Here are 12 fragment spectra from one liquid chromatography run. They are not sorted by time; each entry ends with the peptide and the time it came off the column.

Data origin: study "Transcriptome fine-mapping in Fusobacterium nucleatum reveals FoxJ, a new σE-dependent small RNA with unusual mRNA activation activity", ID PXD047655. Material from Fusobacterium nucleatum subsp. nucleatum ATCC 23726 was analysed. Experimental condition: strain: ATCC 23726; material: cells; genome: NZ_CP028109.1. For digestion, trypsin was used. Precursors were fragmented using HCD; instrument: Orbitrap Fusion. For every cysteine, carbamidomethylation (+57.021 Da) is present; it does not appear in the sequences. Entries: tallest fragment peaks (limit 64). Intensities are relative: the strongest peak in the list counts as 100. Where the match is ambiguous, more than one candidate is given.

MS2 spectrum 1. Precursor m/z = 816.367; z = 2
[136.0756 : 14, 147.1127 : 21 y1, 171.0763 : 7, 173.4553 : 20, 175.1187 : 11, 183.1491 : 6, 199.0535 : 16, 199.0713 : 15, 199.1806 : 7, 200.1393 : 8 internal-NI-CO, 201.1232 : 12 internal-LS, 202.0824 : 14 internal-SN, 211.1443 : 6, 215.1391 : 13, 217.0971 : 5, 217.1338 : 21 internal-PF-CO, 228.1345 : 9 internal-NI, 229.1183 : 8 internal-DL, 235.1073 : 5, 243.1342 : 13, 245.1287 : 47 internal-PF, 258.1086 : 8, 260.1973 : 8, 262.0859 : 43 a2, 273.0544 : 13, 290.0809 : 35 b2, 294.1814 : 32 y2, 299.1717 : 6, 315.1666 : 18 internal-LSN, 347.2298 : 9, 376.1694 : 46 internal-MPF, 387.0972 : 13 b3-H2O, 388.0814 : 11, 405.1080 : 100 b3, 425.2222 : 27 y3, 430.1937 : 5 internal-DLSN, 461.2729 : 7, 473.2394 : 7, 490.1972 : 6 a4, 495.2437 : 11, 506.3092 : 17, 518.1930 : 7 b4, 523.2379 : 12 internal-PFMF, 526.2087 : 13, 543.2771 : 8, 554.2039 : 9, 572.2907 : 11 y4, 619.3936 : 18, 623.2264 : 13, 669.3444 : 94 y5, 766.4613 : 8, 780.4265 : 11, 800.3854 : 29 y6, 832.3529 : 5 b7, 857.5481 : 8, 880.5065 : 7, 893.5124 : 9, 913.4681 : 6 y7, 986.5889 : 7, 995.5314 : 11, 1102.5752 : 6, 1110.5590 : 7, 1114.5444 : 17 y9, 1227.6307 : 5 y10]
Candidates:
1. CEDLSNIMPFMFK [confident, 99%]
Elution time: 120.5 minutes

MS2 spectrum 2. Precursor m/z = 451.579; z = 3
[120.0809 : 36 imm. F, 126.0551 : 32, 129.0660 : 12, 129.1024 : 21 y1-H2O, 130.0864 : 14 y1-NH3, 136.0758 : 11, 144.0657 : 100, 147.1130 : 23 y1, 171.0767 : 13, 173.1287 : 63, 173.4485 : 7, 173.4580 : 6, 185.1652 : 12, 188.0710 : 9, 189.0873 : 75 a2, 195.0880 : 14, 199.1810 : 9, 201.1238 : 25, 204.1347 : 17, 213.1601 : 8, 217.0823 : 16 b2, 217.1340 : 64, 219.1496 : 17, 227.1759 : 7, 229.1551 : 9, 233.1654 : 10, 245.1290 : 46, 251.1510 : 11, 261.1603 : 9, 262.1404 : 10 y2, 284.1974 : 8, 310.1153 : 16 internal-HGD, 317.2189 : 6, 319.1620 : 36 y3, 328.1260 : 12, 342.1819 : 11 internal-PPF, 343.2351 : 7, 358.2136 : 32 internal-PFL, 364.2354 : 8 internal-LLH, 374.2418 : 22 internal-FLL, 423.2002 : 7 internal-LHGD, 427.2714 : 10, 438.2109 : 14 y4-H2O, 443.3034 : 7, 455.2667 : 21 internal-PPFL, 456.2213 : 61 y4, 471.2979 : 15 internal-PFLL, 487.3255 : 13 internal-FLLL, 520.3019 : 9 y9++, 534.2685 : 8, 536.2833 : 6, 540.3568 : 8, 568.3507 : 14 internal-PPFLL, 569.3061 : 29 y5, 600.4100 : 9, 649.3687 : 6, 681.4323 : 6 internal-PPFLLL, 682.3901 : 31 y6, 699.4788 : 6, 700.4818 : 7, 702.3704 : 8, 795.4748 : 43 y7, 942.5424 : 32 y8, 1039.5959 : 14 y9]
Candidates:
1. DTPPFLLLHGDK [confident, 99%]
Elution time: 91.2 minutes

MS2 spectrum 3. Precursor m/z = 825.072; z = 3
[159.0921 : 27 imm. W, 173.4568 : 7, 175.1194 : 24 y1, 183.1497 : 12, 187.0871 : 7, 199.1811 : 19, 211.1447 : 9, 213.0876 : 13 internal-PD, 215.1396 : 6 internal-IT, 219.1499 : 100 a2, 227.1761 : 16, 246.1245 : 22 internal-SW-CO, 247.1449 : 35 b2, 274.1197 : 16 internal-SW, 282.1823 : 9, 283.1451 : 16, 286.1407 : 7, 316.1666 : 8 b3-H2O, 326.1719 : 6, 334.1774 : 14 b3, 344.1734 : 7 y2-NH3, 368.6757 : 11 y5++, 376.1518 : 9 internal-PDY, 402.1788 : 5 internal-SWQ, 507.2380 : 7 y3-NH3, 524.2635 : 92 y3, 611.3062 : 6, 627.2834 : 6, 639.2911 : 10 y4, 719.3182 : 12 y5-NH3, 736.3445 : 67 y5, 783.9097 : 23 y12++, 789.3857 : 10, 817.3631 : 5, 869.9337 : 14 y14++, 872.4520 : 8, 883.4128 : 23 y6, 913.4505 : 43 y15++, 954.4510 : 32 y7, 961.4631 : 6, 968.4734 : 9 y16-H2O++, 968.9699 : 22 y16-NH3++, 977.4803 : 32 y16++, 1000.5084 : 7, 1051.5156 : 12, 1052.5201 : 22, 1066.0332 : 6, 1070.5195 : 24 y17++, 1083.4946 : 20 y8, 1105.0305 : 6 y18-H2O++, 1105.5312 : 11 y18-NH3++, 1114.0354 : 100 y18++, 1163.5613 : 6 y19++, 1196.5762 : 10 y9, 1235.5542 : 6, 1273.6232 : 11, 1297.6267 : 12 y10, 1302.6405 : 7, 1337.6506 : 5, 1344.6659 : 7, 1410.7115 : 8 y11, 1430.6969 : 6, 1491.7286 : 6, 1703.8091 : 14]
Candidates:
1. FVSWQSGDRITLEAFPDYWR [confident, 99%]
Elution time: 114.3 minutes

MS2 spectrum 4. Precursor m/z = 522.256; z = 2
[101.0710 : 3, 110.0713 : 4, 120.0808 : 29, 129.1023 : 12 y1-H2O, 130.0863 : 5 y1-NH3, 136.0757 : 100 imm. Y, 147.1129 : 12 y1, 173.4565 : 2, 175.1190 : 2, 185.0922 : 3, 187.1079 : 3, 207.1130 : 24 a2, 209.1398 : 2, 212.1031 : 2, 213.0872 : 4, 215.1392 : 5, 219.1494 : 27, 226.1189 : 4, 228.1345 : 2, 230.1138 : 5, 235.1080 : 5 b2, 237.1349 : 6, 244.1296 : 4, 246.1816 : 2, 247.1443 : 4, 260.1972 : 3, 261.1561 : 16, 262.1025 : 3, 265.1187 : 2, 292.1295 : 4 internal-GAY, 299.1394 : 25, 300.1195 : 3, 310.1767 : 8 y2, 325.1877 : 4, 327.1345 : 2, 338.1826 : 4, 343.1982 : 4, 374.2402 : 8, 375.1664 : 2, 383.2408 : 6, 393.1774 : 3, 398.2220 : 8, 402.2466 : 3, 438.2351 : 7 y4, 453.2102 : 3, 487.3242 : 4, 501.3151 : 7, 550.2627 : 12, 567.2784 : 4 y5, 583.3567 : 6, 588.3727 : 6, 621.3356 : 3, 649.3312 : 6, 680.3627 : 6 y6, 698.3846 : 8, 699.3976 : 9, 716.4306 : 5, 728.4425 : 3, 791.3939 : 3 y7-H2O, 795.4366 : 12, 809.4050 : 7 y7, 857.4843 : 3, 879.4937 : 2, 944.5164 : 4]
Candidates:
1. AYELEGAYK [confident, 99%]
Probable co-eluting peptide: YYQTLINK [z=2] - y2 261.1561, b2 327.1345, y3 374.2402, y4 487.3242, y5 588.3727, y6 716.4306, y7 879.4937
Elution time: 57.4 minutes

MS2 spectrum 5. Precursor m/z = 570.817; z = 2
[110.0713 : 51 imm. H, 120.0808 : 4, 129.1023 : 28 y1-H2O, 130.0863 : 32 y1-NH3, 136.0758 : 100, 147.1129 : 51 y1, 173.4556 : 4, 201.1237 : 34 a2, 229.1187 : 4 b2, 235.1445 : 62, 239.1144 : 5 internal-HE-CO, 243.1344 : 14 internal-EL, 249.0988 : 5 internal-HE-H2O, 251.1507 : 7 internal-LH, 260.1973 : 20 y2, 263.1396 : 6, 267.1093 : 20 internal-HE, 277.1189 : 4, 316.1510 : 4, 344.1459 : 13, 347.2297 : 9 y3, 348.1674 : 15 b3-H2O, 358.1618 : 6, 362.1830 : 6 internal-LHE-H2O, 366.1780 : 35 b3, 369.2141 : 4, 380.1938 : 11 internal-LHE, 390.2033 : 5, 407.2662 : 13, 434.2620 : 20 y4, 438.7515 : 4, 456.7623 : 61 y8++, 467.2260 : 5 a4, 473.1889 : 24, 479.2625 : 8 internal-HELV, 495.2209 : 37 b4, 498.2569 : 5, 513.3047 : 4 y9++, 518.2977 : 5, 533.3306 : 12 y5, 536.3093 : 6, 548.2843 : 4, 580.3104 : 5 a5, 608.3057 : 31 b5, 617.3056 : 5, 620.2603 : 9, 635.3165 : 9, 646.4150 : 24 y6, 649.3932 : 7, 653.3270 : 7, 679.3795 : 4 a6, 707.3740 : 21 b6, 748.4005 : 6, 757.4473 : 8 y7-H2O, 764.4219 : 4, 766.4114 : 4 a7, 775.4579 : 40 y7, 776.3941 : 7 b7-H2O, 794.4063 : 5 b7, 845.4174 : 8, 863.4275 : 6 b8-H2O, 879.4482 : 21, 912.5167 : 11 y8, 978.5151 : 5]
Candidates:
1. DLHELVSSIK [confident, 99%]
Probable co-eluting peptide: YVDDIEFIK [z=2] - b2 263.1396, y3 407.2662, y4 536.3093, y5 649.3932, y6 764.4219, y7 879.4482, y8 978.5151
Elution time: 84.7 minutes

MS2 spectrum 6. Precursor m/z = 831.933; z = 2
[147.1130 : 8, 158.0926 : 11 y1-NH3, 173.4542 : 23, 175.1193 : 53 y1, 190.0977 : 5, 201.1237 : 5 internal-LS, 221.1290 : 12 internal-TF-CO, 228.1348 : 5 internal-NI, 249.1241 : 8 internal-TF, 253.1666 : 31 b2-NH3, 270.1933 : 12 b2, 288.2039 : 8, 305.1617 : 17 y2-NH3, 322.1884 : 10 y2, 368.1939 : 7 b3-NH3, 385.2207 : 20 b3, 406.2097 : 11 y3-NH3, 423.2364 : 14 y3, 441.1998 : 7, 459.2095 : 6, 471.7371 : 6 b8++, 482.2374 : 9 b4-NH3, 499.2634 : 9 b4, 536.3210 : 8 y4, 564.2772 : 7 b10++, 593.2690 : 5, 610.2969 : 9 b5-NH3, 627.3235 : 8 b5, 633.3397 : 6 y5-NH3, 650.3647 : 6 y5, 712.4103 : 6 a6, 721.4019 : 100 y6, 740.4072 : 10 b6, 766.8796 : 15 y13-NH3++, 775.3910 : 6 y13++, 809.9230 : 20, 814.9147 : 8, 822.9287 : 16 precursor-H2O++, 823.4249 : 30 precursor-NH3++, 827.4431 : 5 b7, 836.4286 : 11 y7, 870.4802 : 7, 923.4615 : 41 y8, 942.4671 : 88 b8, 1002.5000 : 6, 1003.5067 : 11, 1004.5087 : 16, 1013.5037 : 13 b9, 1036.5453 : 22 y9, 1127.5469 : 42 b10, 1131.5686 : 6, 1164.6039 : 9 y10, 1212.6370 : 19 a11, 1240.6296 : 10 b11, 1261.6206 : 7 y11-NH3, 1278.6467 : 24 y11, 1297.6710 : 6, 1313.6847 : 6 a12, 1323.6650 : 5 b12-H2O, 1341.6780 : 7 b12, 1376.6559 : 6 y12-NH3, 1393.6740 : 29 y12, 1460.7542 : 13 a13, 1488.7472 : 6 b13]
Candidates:
1. IRDNQLSDANITFR [confident, 99%]
Elution time: 68.8 minutes

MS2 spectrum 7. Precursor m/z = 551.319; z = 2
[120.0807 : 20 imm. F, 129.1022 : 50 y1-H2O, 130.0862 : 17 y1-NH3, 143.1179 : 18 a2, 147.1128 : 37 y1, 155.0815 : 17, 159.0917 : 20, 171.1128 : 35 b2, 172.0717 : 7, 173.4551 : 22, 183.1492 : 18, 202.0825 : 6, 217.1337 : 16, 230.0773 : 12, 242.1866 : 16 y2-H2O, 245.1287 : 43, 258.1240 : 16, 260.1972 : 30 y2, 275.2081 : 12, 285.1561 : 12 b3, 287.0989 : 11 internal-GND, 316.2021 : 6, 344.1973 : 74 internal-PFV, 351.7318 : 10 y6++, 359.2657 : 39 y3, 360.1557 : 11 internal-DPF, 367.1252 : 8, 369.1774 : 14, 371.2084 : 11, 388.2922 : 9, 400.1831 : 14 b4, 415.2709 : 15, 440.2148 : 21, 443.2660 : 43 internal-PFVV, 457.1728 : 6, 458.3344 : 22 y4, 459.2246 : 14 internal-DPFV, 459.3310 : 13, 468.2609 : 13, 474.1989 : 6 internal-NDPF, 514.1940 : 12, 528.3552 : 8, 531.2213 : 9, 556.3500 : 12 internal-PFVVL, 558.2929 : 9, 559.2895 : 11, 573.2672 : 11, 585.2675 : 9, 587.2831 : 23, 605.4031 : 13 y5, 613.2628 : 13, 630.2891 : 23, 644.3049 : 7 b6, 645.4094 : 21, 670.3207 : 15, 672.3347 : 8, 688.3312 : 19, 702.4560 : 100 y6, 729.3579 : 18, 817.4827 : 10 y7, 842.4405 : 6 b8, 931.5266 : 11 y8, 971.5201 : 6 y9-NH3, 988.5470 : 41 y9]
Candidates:
1. IGNDPFVVLK [confident, 99%]
Elution time: 87.9 minutes

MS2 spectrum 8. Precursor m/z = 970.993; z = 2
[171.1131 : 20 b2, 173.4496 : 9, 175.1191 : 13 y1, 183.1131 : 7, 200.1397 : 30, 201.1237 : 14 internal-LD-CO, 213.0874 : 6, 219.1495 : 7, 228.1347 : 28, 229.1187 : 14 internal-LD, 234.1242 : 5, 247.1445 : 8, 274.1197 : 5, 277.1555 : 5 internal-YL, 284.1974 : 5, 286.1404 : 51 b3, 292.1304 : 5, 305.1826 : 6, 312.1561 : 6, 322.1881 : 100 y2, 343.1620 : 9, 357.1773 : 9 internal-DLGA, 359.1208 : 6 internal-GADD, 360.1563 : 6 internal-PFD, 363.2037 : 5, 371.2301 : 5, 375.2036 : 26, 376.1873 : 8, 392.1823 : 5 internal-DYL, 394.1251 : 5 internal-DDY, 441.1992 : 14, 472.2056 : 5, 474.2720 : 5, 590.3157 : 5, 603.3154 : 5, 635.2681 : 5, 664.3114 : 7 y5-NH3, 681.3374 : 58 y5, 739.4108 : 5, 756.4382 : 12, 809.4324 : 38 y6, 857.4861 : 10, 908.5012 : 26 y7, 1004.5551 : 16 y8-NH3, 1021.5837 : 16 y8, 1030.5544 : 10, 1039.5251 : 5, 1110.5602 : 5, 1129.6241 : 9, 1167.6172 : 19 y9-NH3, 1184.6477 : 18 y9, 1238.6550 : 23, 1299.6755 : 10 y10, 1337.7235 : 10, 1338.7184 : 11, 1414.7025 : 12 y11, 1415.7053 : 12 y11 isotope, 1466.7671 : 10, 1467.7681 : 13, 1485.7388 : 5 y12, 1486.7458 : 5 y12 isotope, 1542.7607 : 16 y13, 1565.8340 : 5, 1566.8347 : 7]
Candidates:
1. GLDLGADDYLVKPFDFR [confident, 99%]
Probable co-eluting peptide: NIFVEVAYFTPENIRK [z=2] - b2 228.1347, b3 375.2036, b4 474.2720, b5 603.3154, y6 756.4382, y7 857.4861, y10 1238.6550, y11 1337.7235, y12 1466.7671, y13 1565.8340
Elution time: 109.9 minutes

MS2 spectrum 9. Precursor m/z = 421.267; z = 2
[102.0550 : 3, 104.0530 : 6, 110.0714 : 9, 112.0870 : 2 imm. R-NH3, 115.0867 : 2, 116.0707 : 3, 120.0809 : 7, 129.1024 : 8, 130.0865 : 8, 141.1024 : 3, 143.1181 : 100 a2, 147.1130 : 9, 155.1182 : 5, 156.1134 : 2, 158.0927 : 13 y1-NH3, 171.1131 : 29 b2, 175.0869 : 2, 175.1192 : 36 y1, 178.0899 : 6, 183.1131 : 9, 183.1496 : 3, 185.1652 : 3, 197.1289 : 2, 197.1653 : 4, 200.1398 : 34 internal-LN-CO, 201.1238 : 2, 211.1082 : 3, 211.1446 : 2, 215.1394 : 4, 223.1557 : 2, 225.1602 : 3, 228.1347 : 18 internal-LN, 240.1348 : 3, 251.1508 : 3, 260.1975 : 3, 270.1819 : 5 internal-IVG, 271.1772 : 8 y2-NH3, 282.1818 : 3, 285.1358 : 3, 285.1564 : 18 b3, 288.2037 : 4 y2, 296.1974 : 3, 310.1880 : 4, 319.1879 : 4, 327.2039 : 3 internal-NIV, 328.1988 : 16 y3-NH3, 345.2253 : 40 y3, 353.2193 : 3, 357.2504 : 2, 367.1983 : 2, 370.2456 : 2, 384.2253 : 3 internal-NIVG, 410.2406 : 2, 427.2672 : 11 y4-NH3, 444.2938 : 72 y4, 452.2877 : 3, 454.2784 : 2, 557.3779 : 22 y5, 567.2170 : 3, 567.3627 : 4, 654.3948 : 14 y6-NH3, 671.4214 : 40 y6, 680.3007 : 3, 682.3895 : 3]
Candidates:
1. GLNIVGLR [confident, 99%]
Elution time: 78.2 minutes

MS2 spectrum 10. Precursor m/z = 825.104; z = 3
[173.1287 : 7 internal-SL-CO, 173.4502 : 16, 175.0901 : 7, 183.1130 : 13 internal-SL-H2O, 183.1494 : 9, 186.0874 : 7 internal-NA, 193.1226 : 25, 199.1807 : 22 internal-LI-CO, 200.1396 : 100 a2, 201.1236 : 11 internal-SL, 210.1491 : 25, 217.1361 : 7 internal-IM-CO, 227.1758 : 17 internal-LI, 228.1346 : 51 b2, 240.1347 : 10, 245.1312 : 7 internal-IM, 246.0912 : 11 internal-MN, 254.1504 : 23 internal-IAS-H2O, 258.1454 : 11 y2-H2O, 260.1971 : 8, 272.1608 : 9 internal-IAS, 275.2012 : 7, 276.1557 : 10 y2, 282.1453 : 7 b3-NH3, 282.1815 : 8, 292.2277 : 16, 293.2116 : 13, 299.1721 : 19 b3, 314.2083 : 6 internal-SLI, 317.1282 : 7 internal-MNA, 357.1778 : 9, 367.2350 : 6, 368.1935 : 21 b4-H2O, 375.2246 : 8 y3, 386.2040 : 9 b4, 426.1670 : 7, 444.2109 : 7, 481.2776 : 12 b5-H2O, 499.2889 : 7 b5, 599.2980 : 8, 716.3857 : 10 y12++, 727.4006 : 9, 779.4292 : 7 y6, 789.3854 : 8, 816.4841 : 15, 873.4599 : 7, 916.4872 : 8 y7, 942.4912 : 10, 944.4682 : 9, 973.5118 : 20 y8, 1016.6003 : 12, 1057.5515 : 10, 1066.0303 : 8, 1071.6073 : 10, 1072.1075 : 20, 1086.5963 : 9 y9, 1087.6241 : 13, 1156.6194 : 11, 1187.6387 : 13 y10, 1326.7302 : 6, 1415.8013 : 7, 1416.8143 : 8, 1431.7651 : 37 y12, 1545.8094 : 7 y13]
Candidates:
1. NIASLIMNANPFTLGHQYLVEK [confident, 99%]
Elution time: 129.4 minutes

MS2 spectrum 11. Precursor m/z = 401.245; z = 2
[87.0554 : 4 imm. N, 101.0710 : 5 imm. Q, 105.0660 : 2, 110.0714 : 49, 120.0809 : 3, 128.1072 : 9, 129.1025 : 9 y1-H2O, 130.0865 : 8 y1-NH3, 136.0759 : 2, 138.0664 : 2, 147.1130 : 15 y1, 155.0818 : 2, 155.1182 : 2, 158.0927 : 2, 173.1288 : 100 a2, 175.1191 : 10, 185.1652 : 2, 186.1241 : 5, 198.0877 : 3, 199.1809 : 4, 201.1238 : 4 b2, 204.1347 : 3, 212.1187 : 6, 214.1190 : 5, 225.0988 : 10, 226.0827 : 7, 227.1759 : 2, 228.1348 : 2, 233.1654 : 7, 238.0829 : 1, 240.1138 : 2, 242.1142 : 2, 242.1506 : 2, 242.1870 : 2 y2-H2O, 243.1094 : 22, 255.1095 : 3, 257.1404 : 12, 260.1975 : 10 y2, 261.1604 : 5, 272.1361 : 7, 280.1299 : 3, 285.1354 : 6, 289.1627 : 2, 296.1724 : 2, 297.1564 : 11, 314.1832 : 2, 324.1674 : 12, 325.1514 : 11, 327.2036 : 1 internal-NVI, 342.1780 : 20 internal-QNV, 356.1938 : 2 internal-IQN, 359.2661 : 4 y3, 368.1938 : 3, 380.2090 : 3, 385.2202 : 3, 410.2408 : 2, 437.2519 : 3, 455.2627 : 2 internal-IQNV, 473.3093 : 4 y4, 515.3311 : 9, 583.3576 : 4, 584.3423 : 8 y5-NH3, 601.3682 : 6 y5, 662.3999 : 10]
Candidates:
1. SIQNVIK [confident, 99%]
Elution time: 48.4 minutes

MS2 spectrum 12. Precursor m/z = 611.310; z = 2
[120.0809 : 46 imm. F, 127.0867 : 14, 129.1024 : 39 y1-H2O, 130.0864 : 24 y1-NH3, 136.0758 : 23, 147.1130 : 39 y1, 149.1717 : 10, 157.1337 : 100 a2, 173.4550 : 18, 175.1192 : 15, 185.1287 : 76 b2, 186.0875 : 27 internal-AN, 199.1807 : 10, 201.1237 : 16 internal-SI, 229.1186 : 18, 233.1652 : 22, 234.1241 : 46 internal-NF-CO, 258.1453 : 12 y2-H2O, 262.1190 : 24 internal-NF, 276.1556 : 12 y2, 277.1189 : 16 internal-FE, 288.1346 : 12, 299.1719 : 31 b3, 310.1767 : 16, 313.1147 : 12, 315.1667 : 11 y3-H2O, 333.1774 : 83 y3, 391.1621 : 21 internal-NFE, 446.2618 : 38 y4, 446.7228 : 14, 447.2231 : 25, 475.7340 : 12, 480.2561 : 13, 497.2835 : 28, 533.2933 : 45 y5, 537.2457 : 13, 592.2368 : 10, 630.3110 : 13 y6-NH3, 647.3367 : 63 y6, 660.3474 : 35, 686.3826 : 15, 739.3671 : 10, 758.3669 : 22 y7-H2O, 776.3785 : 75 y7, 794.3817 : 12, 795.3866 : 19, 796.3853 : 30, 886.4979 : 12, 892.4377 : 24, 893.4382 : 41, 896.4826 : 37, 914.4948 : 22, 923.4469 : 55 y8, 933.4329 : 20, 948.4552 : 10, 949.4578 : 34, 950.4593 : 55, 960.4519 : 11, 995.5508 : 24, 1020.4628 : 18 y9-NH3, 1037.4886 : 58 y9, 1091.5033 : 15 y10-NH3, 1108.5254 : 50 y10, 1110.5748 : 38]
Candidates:
1. IANFENSIGEK [confident, 99%]
Elution time: 62.1 minutes